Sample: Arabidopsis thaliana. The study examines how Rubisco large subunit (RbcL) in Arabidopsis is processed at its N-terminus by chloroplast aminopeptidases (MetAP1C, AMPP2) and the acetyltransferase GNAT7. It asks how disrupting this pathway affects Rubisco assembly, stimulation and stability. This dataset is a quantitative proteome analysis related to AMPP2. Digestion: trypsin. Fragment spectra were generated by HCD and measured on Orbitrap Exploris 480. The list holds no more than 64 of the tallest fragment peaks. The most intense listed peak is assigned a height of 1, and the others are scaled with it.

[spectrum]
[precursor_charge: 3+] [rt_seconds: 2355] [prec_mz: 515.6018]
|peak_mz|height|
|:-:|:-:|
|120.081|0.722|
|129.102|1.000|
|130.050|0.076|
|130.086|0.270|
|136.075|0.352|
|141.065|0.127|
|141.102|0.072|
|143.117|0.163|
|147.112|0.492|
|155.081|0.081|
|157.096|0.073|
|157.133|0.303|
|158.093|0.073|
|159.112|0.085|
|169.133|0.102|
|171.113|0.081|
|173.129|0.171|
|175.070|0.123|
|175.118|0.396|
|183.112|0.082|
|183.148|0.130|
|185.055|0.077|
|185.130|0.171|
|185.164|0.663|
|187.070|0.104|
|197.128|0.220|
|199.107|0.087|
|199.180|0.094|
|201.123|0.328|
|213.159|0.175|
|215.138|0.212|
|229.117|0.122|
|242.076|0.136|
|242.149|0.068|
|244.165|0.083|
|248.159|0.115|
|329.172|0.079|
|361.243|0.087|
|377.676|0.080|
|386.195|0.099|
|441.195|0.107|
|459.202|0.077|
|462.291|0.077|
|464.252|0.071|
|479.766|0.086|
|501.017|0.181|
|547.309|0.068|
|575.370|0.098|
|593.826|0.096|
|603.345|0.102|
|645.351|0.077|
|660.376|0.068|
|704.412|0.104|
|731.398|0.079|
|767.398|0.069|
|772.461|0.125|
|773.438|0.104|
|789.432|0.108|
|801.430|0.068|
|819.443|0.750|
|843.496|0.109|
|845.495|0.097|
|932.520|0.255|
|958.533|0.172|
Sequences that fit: {"DSGVDIDAGAELVKR": "very likely"}
Mods: none
Formula: C64H109N19O25
Monoisotopic mass: 1543.7842 Da
Precursor error: -0.4 ppm
Share of listed intensity explained: 13%
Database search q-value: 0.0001
Order not fixed by the main ion series: D1-V4, D5-I6, G9-K14
Peak assignments:
mz,ion
175.118,y1+
958.533,y9+
242.076,b3-H2O+
772.461,y7+
175.070,a2+
843.496,y8+
593.826,y11++
479.766,y9++
185.055,b2-H2O+
158.093,y1-NH3+
Likely co-fragmented peptide: VLDELTLTK (2+, m/z 516.30): y1+ 147.112, b2+ 213.159, y2+ 248.159, y3+ 361.243, y4+ 462.291, y5+ 575.370, y6+ 704.412, y7+ 819.443, y8+ 932.520